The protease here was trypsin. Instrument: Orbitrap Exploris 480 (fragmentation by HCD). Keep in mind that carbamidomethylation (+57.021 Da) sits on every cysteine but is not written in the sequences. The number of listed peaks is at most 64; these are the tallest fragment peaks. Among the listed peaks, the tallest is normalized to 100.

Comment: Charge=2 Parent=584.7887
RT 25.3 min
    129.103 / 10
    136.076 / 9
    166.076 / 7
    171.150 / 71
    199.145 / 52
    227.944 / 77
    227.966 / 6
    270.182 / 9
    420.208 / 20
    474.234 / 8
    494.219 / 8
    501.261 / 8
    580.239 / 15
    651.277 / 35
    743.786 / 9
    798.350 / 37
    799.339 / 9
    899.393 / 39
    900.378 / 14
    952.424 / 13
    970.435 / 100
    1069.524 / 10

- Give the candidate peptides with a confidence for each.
  VVATFACSGEK (0.99)

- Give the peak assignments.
  970.435 (y9) | 171.150 (a2) | 199.145 (b2) | 899.393 (y8) | 798.350 (y7) | 651.277 (y6) | 420.208 (y4) | 580.239 (y5) | 952.424 (y9-H2O) | 129.103 (y1-H2O) | 270.182 (b3)

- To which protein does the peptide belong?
  4-trimethylaminobutyraldehyde dehydrogenase (ALDH9A1, G5AQ32, Heterocephalus glaber), residues 63 to 73.

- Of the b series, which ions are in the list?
  b2 and b3.

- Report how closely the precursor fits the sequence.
  m/z calculated: 584.7870. Resulting error: +2.9 ppm.